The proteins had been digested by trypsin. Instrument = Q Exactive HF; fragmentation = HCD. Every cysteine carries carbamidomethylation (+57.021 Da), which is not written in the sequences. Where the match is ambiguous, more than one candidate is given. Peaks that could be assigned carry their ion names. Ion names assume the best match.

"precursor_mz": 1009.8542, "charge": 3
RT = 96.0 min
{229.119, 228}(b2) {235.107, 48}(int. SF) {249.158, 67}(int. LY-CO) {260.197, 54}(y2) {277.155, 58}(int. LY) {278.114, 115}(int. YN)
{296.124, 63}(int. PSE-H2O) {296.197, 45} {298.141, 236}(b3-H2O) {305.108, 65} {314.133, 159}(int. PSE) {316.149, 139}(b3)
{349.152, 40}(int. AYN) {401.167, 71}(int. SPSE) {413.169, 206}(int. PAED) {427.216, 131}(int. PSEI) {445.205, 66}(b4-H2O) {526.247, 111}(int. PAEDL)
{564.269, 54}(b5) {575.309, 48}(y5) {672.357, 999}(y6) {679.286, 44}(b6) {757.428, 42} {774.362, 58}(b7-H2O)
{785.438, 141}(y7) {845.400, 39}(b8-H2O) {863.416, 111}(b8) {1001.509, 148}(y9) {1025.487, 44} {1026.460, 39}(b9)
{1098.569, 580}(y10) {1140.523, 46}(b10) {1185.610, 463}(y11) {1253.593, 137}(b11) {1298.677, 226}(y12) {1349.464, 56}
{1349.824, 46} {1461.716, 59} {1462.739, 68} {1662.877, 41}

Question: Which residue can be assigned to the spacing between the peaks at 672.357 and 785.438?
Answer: A difference of 113.081 is observed; it matches leucine or isoleucine (L/I), residue mass 113.084.

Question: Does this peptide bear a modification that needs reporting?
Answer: No modifications to list.

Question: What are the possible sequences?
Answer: {"DLSFTDLAYNIISLYISPSEIPAEDLK": "99%"}

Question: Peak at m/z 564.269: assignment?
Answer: It is b5 at m/z 564.269: the first 5 residues (DLSFT), charge 1+.